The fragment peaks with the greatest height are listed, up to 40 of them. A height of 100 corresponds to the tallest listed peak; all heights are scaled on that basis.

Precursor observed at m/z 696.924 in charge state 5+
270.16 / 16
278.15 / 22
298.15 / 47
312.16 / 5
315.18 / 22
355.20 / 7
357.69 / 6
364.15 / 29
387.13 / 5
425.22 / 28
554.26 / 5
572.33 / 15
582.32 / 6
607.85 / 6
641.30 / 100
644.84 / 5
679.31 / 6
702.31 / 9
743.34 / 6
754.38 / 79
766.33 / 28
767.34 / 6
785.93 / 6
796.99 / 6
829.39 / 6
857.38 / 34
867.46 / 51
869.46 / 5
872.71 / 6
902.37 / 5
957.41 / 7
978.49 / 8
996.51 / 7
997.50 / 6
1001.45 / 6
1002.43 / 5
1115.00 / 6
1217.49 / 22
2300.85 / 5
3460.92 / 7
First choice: WKGFSEEHNTWEPEKNLDC(cam)PELISEFMK
Match confidence: probable
PTMs: carbamidomethylation on C19
Elemental formula: C156H226N38O49S2
Calculated monoisotopic mass: 3479.5802 Da
Bond coverage: 11 of 27
Protein's organism: Homo sapiens
Ion assignments: 641.30 [y5], 754.38 [y6], 867.46 [y7], 298.15 [b2-NH3], 364.15 [int FSE], 425.22 [y3], 766.33 [b12++], 315.18 [b2], 278.15 [y2], 978.49 [y8-H2O], 355.20 [int PEK], 996.51 [y8], 582.32 [int PEKNL], 743.34 [b18+++], 1001.45 [b8], 554.26 [y4], 387.13 [int C(cam)PE]

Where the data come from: Sampled organism(s): Homo sapiens. Sample conditions: material: cultured cells; fraction: HILIC fraction 12. Proteins were digested with trypsin. Peptide fragmentation: HCD.